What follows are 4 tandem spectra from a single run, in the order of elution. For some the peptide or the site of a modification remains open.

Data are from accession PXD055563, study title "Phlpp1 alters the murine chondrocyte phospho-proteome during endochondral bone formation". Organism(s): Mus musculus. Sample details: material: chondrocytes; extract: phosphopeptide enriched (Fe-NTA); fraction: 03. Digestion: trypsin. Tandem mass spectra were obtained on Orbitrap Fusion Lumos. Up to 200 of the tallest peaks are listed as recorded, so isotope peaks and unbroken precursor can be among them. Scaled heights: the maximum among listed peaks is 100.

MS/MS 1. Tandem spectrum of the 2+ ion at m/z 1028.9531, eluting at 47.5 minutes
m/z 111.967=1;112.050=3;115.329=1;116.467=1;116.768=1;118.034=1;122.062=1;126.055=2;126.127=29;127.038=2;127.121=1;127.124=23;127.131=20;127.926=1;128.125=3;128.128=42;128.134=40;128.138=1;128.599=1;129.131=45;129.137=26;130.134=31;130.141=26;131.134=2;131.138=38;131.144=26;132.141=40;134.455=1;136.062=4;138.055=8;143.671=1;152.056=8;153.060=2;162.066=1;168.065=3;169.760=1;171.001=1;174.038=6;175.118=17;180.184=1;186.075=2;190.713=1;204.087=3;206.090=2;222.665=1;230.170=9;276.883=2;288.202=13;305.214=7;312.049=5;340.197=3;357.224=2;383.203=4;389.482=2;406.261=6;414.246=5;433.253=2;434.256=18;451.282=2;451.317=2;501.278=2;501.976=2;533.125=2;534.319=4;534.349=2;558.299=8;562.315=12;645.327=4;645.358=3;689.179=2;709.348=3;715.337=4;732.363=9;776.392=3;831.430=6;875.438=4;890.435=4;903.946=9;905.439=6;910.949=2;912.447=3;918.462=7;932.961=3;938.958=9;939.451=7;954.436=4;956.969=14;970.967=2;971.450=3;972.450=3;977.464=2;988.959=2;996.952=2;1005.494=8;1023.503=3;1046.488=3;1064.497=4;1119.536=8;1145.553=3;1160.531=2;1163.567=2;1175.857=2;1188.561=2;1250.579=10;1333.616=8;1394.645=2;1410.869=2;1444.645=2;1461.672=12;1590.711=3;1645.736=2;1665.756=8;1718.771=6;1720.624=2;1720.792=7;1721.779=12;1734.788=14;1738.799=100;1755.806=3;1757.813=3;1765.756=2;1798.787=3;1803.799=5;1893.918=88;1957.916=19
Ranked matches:
- (+304.21)-EQM(+15.99)MNSSVSSGSGS(+79.97)LR: firm, 98%
Chemical formula: C71[13C]7H135N22[15N]2O34PS2; Theoretical neutral mass: 2055.8927 Da; Precursor error: -0.5 ppm; Backbone bonds with an ion: 6 of 15
Identified fragments: 126.127 reporter, 127.121 reporter, 127.124 reporter, 127.131 reporter, 128.125 reporter, 128.128 reporter, 128.134 reporter, 128.138 reporter, 129.131 reporter, 129.137 reporter, 130.134 reporter, 130.141 reporter, 131.134 reporter, 131.138 reporter, 131.144 reporter, 132.141 reporter, 175.118 y_1, 288.202 y_2, 305.214 whole tag, 357.224 y_3-H3PO4, 406.261 a_1, 414.246 y_4-H3PO4, 434.256 b_1, 501.278 y_5-H3PO4, 534.319 a_2, 558.299 y_6-H3PO4, 562.315 b_2, 645.327 y_7-H3PO4, 709.348 b_3, 732.363 y_8-H3PO4, 776.392 b_4-CH4SO, 831.430 y_9-H3PO4, 890.435 b_5-CH4SO, 918.462 y_10-H3PO4, 954.436 b_5, 977.464 b_6-CH4SO, 996.952 p-CH4SO++, 1005.494 y_11-H3PO4, 1064.497 b_7-CH4SO, 1119.536 y_12-H3PO4, 1163.567 b_8-CH4SO, 1250.579 y_13-H3PO4, 1394.645 b_11-CH4SO

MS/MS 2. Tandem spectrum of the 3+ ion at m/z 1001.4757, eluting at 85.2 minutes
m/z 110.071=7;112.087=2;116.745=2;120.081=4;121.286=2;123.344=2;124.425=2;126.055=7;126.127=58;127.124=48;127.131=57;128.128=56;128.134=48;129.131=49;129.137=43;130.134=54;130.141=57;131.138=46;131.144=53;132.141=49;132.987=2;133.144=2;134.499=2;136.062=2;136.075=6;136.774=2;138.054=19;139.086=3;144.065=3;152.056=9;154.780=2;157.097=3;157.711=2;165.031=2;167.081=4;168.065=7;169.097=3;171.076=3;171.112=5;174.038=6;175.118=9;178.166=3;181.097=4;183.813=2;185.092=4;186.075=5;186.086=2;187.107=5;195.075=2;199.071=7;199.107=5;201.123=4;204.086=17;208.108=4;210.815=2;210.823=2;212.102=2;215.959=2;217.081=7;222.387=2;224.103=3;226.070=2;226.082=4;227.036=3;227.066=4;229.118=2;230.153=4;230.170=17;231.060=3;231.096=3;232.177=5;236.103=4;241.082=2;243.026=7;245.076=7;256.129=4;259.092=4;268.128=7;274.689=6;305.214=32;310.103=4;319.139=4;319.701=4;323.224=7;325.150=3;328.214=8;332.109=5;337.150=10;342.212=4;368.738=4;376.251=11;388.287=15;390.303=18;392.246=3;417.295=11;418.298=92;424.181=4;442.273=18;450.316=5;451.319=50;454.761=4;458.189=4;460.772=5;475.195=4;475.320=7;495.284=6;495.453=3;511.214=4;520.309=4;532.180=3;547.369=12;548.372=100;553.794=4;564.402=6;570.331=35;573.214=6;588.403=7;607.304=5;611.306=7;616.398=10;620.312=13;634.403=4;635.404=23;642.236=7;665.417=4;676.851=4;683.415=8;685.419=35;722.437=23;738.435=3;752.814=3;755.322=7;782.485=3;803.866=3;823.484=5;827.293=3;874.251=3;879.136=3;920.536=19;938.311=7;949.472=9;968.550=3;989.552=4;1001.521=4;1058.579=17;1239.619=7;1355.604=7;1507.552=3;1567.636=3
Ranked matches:
- (+304.21)-LPTS(+79.97)PSGSEDLSSVSSS(+79.97)PTSSPK(+304.21): fair, 75%
- (+304.21)-LPTS(+79.97)PSGSEDLSSVS(+79.97)SSPTSSPK(+304.21): speculative, 5%
- something else: speculative, 20%
Too few site-determining ions to place the modification firmly.
Identified fragments, taking the likeliest candidate: 126.127 reporter, 127.124 reporter, 127.131 reporter, 128.128 reporter, 128.134 reporter, 129.131 reporter, 129.137 reporter, 130.134 reporter, 130.141 reporter, 131.138 reporter, 131.144 reporter, 132.141 reporter, 133.144 reporter, 157.097 internal PS-CO, 167.081 internal PS-H2O, 169.097 internal SV-H2O, 171.112 internal PT-CO, 181.097 internal PT-H2O, 185.092 internal PS, 187.107 internal SV, 199.071 internal SE-H2O, 199.107 internal PT, 201.123 internal LS, 217.081 internal SE, 227.066 internal ED-H2O, 229.118 internal DL, 245.076 internal ED, 274.689 y_2++, 305.214 whole tag, 332.109 internal SED, 390.303 a_1, 418.298 b_1, 451.319 y_1, 458.189 internal PSGSE, 460.772 y_6++, 495.284 y_7-H3PO4++, 548.372 y_2, 573.214 internal PSGSED, 588.403 a_3, 616.398 b_3, 635.404 y_3, 685.419 b_4-H3PO4, 722.437 y_4, 823.484 y_5, 920.536 y_6, 949.472 b_6-H2O, 989.552 y_7-H3PO4, 1355.604 b_10

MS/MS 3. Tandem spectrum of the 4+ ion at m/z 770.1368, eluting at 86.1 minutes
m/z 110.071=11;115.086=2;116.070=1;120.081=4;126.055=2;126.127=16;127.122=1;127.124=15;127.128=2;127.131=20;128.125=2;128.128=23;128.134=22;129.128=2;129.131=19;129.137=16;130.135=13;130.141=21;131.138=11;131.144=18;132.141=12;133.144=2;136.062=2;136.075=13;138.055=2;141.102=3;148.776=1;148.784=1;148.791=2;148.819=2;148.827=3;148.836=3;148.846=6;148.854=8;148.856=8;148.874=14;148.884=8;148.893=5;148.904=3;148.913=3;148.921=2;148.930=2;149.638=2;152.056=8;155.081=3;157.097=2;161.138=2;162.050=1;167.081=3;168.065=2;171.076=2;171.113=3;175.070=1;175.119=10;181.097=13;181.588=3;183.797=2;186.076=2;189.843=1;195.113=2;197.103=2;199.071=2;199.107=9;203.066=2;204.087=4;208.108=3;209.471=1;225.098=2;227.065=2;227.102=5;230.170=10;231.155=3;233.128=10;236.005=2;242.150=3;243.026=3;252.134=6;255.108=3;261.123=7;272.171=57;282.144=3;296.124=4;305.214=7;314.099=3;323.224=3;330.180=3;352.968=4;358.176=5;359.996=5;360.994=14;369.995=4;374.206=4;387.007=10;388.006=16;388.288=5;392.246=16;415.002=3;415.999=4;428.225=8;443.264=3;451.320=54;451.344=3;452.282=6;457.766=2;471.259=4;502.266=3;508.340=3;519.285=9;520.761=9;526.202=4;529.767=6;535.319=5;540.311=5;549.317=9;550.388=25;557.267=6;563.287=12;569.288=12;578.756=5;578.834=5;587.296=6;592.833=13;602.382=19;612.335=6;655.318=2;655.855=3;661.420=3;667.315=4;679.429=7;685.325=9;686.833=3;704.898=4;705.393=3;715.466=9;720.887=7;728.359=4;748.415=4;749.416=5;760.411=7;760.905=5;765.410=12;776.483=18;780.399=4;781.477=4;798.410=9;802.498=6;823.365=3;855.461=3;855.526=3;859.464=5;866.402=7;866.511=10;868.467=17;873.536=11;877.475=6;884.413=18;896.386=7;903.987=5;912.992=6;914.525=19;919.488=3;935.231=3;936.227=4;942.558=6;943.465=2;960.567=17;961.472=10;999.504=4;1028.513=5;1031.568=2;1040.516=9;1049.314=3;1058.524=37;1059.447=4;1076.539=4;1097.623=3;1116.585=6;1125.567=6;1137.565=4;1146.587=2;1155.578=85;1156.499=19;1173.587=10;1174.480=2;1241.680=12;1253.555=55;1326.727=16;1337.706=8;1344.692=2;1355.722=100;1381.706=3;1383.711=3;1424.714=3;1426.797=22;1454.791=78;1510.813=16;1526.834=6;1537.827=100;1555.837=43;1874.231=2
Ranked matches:
- (+304.21)-SPLLSASHSGNVTPTAPPYLQESS(+79.97)PR: fair, 80%
- (+304.21)-SPLLSASHSGNVTPTAPPYLQES(+79.97)SPR: speculative, 20%
Too few site-determining ions to place the modification firmly.
Identified fragments, taking the likeliest candidate: 110.071 immonium H, 126.127 reporter, 127.122 reporter, 127.124 reporter, 127.128 reporter, 127.131 reporter, 128.125 reporter, 128.128 reporter, 128.134 reporter, 129.128 reporter, 129.131 reporter, 129.137 reporter, 130.135 reporter, 130.141 reporter, 131.138 reporter, 131.144 reporter, 132.141 reporter, 133.144 reporter, 136.075 immonium Y, 171.113 internal TP-CO, 175.119 y_1, 181.097 internal TP-H2O, 195.113 internal PP, 197.103 internal SH-CO, 199.107 internal TP, 225.098 internal SH, 233.128 internal PY-CO, 242.150 internal LQ, 261.123 internal PY, 272.171 y_2, 305.214 whole tag, 358.176 internal PPY, 374.206 internal PYL, 392.246 b_1, 428.225 y_4-H3PO4, 471.259 internal PPYL, 502.266 internal PYLQ, 526.202 y_4, 529.767 y_9-H3PO4++, 540.311 b_8-H2O++, 549.317 b_8++, 557.267 y_5-H3PO4, 578.756 y_9++, 592.833 b_9++, 602.382 b_3, 612.335 b_10-H2O++, 685.325 y_6-H3PO4, 715.466 b_4, 728.359 internal PPYLQE, 798.410 y_7-H3PO4, 802.498 b_5, 855.526 b_6-H2O, 868.467 b_15-H2O++, 873.536 b_6, 877.475 b_15++, 896.386 y_7, 903.987 b_16-H2O++, 912.992 b_16++, 942.558 b_7-H2O, 960.567 b_7, 961.472 y_8-H3PO4, 1058.524 y_9-H3PO4, 1059.447 y_8, 1097.623 b_8, 1155.578 y_10-H3PO4, 1156.499 y_9, 1241.680 b_10, 1253.555 y_10, 1337.706 b_11-H2O, 1355.722 b_11, 1424.714 y_13-H3PO4, 1426.797 a_12, 1454.791 b_12, 1537.827 b_13-H2O, 1555.837 b_13

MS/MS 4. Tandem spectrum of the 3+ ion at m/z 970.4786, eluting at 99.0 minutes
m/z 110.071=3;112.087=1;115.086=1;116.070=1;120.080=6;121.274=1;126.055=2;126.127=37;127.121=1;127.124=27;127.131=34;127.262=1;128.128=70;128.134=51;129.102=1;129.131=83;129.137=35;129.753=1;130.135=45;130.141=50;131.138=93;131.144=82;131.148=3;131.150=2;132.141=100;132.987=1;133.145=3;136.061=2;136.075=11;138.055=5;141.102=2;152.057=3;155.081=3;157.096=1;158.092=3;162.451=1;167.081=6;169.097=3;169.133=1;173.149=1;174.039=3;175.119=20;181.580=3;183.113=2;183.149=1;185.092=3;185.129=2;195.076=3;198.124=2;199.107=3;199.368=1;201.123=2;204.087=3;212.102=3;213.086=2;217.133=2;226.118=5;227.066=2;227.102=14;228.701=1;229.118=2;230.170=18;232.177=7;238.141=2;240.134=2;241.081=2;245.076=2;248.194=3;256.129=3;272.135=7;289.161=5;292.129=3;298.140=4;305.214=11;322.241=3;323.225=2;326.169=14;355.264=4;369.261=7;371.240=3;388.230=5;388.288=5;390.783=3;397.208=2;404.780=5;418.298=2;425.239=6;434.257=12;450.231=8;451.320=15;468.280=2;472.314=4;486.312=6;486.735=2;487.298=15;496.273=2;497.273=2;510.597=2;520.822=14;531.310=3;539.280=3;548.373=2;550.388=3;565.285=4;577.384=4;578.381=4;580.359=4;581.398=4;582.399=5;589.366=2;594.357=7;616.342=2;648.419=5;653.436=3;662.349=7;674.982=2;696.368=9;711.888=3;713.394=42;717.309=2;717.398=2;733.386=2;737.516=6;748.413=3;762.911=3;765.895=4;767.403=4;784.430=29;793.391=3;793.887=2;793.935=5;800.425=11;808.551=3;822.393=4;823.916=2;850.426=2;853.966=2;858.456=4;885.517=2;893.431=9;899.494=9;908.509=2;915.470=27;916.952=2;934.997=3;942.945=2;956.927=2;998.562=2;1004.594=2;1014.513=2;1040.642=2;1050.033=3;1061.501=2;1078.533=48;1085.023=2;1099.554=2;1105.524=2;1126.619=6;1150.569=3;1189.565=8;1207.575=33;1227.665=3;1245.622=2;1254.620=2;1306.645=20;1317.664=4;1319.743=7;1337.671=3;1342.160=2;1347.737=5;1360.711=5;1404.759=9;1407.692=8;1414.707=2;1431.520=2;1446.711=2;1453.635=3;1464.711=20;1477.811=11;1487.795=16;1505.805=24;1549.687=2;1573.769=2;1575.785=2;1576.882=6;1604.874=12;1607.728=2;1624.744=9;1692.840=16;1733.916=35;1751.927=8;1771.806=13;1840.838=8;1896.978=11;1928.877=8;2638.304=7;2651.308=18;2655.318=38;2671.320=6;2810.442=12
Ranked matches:
- (+304.21)-K(+304.21)AYS(+79.97)FC(+57.02)GTVEYMAPEVVNR: firm, 99%
Chemical formula: C114[13C]14H200N27[15N]4O39PS2; Theoretical neutral mass: 2908.4150 Da; Precursor error: -0.3 ppm; Backbone bonds with an ion: 18 of 18; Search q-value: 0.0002
Identified fragments: 112.087 immonium R-NH3, 120.080 immonium F, 126.127 reporter, 127.121 reporter, 127.124 reporter, 127.131 reporter, 128.128 reporter, 128.134 reporter, 129.131 reporter, 129.137 reporter, 130.135 reporter, 130.141 reporter, 131.138 reporter, 131.144 reporter, 131.148 reporter, 131.150 reporter, 132.141 reporter, 133.145 reporter, 136.075 immonium Y, 141.102 internal AP-CO, 158.092 y_1-NH3, 169.097 internal AP, 175.119 y_1, 183.113 internal TV-H2O, 199.107 internal PE-CO, 201.123 internal TV, 227.102 internal PE, 229.118 internal VE, 272.135 y_2-NH3, 289.161 y_2, 298.140 internal APE, 305.214 whole tag, 326.169 internal PEV, 369.261 b_1++, 388.230 y_3, 397.208 internal APEV, 404.780 b_2++, 425.239 internal PEVV, 486.312 b_3++, 487.298 y_4, 520.822 b_4-H3PO4++, 539.280 internal PEVVN, 594.357 b_5-H3PO4++, 616.342 y_5, 696.368 y_6-NH3, 713.394 y_6, 737.516 b_1, 767.403 y_7-NH3, 784.430 y_7, 793.391 b_8-H2O++, 793.887 b_8-H2O++ 13C, 808.551 b_2, 915.470 y_8, 1014.513 b_12-H3PO4++, 1040.642 b_4-H3PO4, 1050.033 b_13-H3PO4++, 1061.501 y_9-NH3, 1078.533 y_9, 1189.565 y_10-H2O, 1207.575 y_10, 1306.645 y_11, 1347.737 b_6-H3PO4, 1404.759 b_7-H3PO4, 1407.692 y_12, 1446.711 y_13-H2O, 1464.711 y_13, 1505.805 b_8-H3PO4, 1604.874 b_9-H3PO4, 1607.728 y_14-NH3, 1624.744 y_14, 1733.916 b_10-H3PO4, 1771.806 y_15, 1840.838 y_16-H3PO4, 1896.978 b_11-H3PO4